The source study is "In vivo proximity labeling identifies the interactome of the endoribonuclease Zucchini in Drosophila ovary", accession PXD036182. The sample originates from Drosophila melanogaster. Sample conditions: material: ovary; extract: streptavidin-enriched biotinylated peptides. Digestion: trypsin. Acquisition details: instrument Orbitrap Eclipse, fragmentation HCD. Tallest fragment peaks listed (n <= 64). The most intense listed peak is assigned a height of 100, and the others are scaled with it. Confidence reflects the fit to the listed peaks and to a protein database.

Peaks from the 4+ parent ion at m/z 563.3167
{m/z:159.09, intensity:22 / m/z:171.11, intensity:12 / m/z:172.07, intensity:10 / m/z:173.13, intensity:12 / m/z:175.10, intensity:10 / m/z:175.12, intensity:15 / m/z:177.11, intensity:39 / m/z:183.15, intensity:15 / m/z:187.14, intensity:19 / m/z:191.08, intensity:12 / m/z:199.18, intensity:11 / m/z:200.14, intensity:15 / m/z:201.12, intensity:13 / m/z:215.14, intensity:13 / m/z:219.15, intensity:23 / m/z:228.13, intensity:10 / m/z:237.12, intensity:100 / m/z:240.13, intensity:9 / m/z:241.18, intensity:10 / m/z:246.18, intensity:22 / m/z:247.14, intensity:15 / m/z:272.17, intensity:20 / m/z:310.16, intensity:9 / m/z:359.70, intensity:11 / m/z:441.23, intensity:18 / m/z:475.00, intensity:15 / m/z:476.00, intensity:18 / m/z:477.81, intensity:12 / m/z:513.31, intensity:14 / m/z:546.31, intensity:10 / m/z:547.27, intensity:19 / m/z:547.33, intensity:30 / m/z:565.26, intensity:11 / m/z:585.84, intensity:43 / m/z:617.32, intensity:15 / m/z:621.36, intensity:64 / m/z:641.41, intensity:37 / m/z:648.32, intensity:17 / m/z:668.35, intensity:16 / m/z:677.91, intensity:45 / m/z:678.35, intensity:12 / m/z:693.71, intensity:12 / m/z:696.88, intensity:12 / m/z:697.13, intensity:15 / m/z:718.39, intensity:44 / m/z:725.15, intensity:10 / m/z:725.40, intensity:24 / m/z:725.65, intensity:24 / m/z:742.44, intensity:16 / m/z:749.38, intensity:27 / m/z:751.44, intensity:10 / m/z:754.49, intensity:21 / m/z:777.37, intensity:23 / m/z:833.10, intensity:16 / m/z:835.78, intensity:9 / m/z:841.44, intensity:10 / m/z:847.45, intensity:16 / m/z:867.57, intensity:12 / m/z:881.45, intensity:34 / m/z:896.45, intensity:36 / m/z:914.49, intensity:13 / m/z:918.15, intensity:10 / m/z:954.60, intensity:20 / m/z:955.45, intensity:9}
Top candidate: LAKSYDAFLASESLIKQIPR
Assignment confidence: secure
Next best: n/a
Mods: none
Formula: C103H168N26O30
Theoretical neutral mass: 2249.2420 Da
Precursor mass error: -1.9 ppm
Cleavages seen: 12 of 19
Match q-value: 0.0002
Protein: Large ribosomal subunit protein uL1 (RpL10Ab, Q9VTP4)
Protein positions: 103-122
Taxon: Drosophila melanogaster
Stretches of unproven order: L1-D6, S11-E12, Q17-I18
Peak identities: y1 at 175.12; y2 at 272.17; y8²⁺ at 477.81; y4 at 513.31; y10²⁺ at 585.84; y11²⁺ at 621.36; y5 at 641.41; y12²⁺ at 677.91; b6 at 678.35; b7 at 749.38; y13²⁺ at 751.44; y6 at 754.49; y7 at 867.57; b8 at 896.45; y8 at 954.60